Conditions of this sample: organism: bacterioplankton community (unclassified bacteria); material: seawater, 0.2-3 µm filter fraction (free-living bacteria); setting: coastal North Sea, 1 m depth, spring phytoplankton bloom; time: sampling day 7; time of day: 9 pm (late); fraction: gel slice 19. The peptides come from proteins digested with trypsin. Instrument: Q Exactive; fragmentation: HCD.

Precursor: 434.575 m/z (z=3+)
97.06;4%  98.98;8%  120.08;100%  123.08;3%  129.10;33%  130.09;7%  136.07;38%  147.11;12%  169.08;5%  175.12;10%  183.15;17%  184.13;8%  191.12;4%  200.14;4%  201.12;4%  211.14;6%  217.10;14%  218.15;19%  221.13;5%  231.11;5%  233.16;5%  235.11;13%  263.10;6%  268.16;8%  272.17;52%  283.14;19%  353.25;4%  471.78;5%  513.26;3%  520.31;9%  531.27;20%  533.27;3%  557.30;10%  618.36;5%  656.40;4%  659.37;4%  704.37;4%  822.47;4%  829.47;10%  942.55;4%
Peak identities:
120.08  Imm-F
129.10  y1-H2O
130.09  y1-NH3
147.11  y1
183.15  int PL-CO
200.14  y2-H2O
201.12  y2-NH3
211.14  int PL
218.15  y2
235.11  a2
263.10  b2
268.16  int PLG
471.78  y9++
513.26  y5-H2O
520.31  y10++
531.27  y5
659.37  y6
829.47  y8
942.55  y9
Peptide candidates: {"FDPLGLKPTDAK": "99%"}
Formula: C60H96N14O18; Calculated mass: 1300.7027 Da; Intensity explained: 57%; Cleavages seen: 7 of 11; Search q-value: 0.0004; Order not fixed by the main ion series: F1-D2, G5-L6, P8-D10